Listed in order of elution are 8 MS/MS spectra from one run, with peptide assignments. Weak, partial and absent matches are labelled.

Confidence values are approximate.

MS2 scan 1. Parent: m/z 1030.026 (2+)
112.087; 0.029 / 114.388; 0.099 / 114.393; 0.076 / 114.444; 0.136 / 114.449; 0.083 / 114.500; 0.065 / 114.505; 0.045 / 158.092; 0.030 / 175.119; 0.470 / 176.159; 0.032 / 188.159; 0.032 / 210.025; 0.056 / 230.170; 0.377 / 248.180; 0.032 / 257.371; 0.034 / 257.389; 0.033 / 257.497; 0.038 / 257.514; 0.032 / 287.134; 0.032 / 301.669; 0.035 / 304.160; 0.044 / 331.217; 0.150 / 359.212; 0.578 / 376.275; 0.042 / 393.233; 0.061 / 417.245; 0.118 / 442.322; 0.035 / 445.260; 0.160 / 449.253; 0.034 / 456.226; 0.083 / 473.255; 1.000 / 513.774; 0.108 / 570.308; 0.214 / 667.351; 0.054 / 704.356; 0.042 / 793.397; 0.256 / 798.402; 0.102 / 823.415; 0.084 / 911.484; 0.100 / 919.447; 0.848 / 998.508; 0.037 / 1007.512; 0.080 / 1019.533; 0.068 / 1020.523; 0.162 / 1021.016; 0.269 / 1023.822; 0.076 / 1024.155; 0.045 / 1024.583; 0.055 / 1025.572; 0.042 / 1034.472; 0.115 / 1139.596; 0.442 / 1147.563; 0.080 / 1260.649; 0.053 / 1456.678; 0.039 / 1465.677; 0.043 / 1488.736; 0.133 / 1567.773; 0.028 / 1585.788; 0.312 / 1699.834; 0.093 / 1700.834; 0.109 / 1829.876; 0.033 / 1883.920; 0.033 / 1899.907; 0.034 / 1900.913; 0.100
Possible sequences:
1. (tmt)-ENPPMLLDGGTGTEIER at M+1 | 0.99
Formula: C84[13C]4H145N22[15N]O31S
Annotated peaks:
| m/z | ion |
|---|---|
| 175.119 | y1 |
| 304.160 | y2 |
| 417.245 | y3 |
| 704.356 | y6 |
| 919.447 | y9 |
| 1034.472 | y10 |
| 1147.563 | y11 |
| 1260.649 | y12 |
| 1488.736 | y14 |
| 1585.788 | y15 |
| 793.397 | y15++ |
| 1699.834 | y16 |
| 359.212 | b1 |
| 473.255 | b2 |
| 570.308 | b3 |
| 798.402 | b5 |
| 911.484 | b6 |
| 1139.596 | b8 |
| 1883.920 | b16 |
| 158.092 | y1-NH3 |
| 287.134 | y2-NH3 |
| 1567.773 | y15-H2O |
| 456.226 | b2-NH3 |
| 331.217 | a1 |
| 445.260 | a2 |
| 1020.523 | prec-H2O++ |
| 1021.016 | prec-NH3++ |
| 667.351 | int PPMLLD |
| 112.087 | immonium R-NH3 |
| 230.170 | intact tag |
| 1700.834 | y16 iso1 |

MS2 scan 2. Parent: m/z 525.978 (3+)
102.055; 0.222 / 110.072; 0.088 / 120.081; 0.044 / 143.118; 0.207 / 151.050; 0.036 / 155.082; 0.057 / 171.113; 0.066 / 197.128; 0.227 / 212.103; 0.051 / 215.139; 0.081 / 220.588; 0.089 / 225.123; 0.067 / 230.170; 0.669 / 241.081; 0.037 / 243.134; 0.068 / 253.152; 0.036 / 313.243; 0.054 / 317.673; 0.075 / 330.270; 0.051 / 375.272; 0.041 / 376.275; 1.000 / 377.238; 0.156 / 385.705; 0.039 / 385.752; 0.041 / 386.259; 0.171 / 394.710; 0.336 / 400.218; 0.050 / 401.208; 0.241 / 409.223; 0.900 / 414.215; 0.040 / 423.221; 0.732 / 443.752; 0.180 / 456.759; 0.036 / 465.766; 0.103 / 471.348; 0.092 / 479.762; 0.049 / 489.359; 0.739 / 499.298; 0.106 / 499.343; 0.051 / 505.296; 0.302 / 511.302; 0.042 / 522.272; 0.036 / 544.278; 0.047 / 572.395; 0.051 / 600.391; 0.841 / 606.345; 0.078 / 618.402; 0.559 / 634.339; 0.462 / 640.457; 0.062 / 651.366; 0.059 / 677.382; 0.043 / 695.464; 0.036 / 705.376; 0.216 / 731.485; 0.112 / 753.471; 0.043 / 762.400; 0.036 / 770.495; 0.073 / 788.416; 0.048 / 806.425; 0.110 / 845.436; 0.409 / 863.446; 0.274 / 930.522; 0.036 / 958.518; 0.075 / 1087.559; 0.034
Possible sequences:
1. (tmt)-FQEAT(-h2o)GIELK(tmt) | 0.45
Annotated peaks:
| m/z | ion |
|---|---|
| 376.275 | y1 |
| 489.359 | y2 |
| 618.402 | y3 |
| 731.485 | y4 |
| 377.238 | b1 |
| 505.296 | b2 |
| 634.339 | b3 |
| 705.376 | b4 |
| 788.416 | b5 |
| 845.436 | b6 |
| 958.518 | b7 |
| 1087.559 | b8 |
| 471.348 | y2-H2O |
| 600.391 | y3-H2O |
| 770.495 | y5-H2O |
| 385.752 | y5-H2O++ |
| 606.345 | a3 |
| 677.382 | a4 |
| 930.522 | a7 |
| 143.118 | int GI-CO |
| 155.082 | int AT(-h2o) |
| 171.113 | int GI |
| 212.103 | int AT(-h2o)G |
| 215.139 | int IE-CO |
| 225.123 | int IE-H2O |
| 243.134 | int IE |
| 102.055 | immonium E |
| 120.081 | immonium F |
| 230.170 | intact tag |

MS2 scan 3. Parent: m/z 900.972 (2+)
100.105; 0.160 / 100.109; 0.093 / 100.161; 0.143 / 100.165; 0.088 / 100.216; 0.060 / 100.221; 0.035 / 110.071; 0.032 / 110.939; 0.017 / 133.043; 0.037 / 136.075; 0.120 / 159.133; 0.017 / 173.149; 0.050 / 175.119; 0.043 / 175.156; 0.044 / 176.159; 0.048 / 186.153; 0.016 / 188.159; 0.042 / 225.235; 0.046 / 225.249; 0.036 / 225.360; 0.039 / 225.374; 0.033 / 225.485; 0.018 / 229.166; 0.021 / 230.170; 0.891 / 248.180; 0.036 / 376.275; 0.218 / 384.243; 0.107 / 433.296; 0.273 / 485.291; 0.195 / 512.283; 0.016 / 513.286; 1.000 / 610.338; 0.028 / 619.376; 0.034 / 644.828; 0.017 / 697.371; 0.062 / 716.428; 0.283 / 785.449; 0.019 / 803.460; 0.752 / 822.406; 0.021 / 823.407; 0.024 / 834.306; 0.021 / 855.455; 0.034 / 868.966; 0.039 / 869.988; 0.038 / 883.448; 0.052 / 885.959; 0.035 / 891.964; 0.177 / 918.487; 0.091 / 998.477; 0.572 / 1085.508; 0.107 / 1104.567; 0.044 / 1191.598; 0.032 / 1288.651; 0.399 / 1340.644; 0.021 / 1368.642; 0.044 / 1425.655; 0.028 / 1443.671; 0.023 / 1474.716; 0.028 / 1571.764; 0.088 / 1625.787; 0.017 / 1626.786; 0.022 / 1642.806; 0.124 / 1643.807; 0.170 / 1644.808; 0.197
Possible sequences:
1. (tmt)-PGEPSWDSPWGK(tmt) | 0.99
Formula: C78[13C]8H123N17[15N]2O23
Annotated peaks:
| m/z | ion |
|---|---|
| 376.275 | y1 |
| 433.296 | y2 |
| 619.376 | y3 |
| 716.428 | y4 |
| 803.460 | y5 |
| 918.487 | y6 |
| 1104.567 | y7 |
| 1191.598 | y8 |
| 1288.651 | y9 |
| 644.828 | y9++ |
| 1474.716 | y11 |
| 384.243 | b2 |
| 513.286 | b3 |
| 610.338 | b4 |
| 697.371 | b5 |
| 883.448 | b6 |
| 998.477 | b7 |
| 1085.508 | b8 |
| 1368.642 | b10 |
| 1425.655 | b11 |
| 785.449 | y5-H2O |
| 485.291 | a3 |
| 855.455 | a6 |
| 1340.644 | a10 |
| 891.964 | prec-H2O++ |
| 230.170 | intact tag |

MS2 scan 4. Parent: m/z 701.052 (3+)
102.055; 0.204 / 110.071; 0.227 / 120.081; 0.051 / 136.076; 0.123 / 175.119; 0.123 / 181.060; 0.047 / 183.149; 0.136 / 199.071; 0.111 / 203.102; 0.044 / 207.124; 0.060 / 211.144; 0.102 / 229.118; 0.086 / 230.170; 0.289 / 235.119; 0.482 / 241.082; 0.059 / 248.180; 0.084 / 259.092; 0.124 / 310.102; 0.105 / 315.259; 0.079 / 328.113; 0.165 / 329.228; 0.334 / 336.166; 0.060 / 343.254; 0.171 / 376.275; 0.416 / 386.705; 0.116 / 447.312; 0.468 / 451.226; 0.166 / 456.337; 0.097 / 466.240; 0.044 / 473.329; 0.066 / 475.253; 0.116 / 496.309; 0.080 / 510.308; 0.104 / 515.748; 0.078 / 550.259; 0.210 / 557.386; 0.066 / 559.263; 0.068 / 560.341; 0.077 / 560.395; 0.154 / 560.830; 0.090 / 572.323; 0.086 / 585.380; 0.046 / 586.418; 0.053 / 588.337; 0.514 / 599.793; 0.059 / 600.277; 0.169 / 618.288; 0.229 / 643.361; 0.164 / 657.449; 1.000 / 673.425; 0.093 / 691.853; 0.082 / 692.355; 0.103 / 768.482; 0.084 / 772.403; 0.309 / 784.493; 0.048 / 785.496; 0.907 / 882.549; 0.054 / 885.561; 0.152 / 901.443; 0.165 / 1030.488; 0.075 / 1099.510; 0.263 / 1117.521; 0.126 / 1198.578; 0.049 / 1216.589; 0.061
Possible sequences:
1. (tmt)-DLNAEEESVVQ(deam)PLAK(tmt) | 0.90
Formula: C86[13C]8H155N19[15N]2O32
Annotated peaks:
| m/z | ion |
|---|---|
| 376.275 | y1 |
| 447.312 | y2 |
| 560.395 | y3 |
| 657.449 | y4 |
| 329.228 | y4++ |
| 885.561 | y6 |
| 572.323 | b3 |
| 643.361 | b4 |
| 772.403 | b5 |
| 901.443 | b6 |
| 1030.488 | b7 |
| 1117.521 | b8 |
| 1216.589 | b9 |
| 1099.510 | b8-H2O |
| 1198.578 | b9-H2O |
| 102.055 | immonium E |
| 230.170 | intact tag |

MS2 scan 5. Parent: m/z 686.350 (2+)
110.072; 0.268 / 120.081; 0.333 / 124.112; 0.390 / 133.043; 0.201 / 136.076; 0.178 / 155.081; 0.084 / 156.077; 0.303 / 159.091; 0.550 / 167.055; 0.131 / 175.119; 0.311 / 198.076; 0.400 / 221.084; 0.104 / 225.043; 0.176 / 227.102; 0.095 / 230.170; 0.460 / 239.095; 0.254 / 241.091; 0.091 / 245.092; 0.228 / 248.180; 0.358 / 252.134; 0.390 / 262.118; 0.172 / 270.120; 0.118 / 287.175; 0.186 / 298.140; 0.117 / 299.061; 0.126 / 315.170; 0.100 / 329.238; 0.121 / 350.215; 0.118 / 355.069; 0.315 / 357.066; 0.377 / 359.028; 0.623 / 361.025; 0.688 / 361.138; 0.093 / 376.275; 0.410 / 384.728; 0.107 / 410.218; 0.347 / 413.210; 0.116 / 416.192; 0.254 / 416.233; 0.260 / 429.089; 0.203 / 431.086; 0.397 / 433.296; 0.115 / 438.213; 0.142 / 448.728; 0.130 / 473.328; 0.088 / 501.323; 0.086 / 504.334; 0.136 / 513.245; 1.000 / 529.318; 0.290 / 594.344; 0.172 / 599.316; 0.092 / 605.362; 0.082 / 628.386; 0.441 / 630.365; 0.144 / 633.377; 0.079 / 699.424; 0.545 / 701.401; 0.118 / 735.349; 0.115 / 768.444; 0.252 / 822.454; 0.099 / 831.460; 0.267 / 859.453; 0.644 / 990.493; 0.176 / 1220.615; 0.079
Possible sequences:
1. (tmt)-ADLVAC(cam)PPGWG | 0.99
Formula: C59[13C]4H95N14[15N]O17S
Annotated peaks:
| m/z | ion |
|---|---|
| 262.118 | y2 |
| 416.192 | y4 |
| 513.245 | y5 |
| 416.233 | b2 |
| 529.318 | b3 |
| 628.386 | b4 |
| 699.424 | b5 |
| 859.453 | b6 |
| 501.323 | a3 |
| 831.460 | a6 |
| 252.134 | int PPG |
| 438.213 | int PPGW |
| 133.043 | immonium C(cam) |
| 159.091 | immonium W |
| 230.170 | intact tag |

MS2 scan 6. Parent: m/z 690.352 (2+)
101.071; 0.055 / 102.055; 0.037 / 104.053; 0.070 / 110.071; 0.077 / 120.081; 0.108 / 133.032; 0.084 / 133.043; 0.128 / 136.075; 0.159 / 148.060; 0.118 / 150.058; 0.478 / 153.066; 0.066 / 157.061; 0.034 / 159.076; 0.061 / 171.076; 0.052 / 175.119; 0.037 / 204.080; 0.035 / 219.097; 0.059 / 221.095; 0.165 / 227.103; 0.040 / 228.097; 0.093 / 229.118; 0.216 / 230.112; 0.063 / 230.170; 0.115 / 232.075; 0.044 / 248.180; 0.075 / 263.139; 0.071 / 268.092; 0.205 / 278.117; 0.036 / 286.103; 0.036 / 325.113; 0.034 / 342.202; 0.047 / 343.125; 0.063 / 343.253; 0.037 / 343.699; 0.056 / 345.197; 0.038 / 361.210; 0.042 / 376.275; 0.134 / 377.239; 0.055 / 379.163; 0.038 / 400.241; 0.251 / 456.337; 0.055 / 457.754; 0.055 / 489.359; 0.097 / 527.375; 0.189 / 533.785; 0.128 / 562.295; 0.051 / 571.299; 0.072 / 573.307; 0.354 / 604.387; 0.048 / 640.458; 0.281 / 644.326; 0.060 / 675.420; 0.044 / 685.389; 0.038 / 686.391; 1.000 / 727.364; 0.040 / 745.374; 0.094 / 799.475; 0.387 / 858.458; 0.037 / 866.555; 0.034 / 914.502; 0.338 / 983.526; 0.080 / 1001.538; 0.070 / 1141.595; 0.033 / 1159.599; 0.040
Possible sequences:
1. (tmt)-DLDLIDSTGAM | 0.99
Formula: C55[13C]4H99N12[15N]O22S
Annotated peaks:
| m/z | ion |
|---|---|
| 150.058 | y1 |
| 221.095 | y2 |
| 278.117 | y3 |
| 379.163 | y4 |
| 345.197 | b1 |
| 573.307 | b3 |
| 686.391 | b4 |
| 799.475 | b5 |
| 914.502 | b6 |
| 1001.538 | b7 |
| 1159.599 | b9 |
| 983.526 | b7-H2O |
| 1141.595 | b9-H2O |
| 159.076 | int TG |
| 229.118 | int LD |
| 230.112 | int TGA |
| 342.202 | int LDL |
| 104.053 | immonium M |
| 230.170 | intact tag |

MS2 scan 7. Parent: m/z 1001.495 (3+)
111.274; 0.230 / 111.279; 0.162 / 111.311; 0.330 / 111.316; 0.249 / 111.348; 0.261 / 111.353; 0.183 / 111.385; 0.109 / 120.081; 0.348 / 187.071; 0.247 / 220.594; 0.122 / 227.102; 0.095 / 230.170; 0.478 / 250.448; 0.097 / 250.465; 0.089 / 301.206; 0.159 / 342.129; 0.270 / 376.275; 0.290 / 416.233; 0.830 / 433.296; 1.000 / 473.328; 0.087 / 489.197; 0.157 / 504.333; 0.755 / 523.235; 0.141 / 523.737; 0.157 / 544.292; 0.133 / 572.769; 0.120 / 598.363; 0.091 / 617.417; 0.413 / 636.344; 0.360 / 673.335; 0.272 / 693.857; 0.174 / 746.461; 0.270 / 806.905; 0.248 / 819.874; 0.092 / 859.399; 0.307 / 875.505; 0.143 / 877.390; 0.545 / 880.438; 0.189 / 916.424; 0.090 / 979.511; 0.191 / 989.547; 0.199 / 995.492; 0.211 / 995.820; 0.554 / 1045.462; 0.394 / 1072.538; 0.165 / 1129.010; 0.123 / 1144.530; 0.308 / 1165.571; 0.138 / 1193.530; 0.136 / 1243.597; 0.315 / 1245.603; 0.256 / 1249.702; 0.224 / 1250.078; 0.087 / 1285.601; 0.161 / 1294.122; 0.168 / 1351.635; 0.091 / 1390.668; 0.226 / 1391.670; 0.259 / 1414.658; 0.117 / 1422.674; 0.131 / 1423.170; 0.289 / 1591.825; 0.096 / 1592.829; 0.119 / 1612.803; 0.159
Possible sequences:
1. (tmt)-ADQEGEGEVVFPEDFLNEELAGK(tmt), carrying a sodium ion in place of a proton (+21.982 Da) at an undetermined site | 0.90
Annotated peaks:
| m/z | ion |
|---|---|
| 376.275 | y1 |
| 433.296 | y2 |
| 504.333 | y3 |
| 617.417 | y4 |
| 746.461 | y5 |
| 875.505 | y6 |
| 989.547 | y7 |
| 1249.702 | y9 |
| 1612.803 | y12 |
| 806.905 | y12++ |
| 880.438 | y13++ |
| 979.511 | y15++ |
| 1072.538 | y17++ |
| 1165.571 | y19++ |
| 1294.122 | y21++ |
| 1351.635 | y22++ |
| 301.206 | b1 |
| 416.233 | b2 |
| 544.292 | b3 |
| 673.335 | b4 |
| 859.399 | b6 |
| 916.424 | b7 |
| 1045.462 | b8 |
| 1144.530 | b9 |
| 1243.597 | b10 |
| 1390.668 | b11 |
| 1285.601 | y21-NH3++ |
| 995.492 | prec-H2O+++ |
| 995.820 | prec-NH3+++ |
| 187.071 | int EG |
| 120.081 | immonium F |
| 230.170 | intact tag |
| 1391.670 | b11 iso1 |

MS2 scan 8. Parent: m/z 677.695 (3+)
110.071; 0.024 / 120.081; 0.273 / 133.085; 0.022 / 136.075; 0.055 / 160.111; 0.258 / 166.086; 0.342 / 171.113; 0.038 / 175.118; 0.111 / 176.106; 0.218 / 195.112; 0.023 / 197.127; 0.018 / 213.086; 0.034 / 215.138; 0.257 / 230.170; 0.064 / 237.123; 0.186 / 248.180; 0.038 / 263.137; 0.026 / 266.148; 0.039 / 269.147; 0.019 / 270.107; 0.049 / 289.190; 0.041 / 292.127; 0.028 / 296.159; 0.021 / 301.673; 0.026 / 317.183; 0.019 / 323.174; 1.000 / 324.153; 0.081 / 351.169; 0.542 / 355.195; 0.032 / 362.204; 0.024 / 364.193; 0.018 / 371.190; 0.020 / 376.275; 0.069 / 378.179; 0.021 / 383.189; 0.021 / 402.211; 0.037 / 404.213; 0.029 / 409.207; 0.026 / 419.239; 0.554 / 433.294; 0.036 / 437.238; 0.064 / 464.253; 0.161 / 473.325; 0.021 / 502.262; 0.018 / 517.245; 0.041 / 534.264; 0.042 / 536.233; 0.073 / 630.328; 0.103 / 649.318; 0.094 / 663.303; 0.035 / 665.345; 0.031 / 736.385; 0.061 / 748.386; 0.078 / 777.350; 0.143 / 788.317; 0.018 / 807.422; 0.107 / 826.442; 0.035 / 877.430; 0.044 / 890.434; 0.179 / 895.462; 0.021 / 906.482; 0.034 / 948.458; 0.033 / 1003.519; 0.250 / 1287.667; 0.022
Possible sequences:
1. (tmt)-GDDLPVSLFNPDGLFPV | 0.85
Formula: C92[13C]4H144N19[15N]O28
Annotated peaks:
| m/z | ion |
|---|---|
| 215.138 | y2 |
| 362.204 | y3 |
| 402.211 | b2 |
| 517.245 | b3 |
| 630.328 | b4 |
| 826.442 | b6 |
| 1287.667 | b10 |
| 197.127 | y2-H2O |
| 895.462 | b7-H2O |
| 120.081 | immonium F |
| 230.170 | intact tag |

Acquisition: In terms of species, the sample is from Oceanidesulfovibrio marinus. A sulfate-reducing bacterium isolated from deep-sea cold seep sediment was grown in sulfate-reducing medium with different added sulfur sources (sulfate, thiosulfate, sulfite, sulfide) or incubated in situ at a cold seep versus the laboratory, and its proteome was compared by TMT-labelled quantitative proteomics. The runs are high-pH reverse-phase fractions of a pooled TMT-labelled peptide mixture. Recorded for this sample: run type: fraction series; strain: CS1; material: cells. Protease used: trypsin. Fragmentation: HCD; instrument: Q Exactive Plus.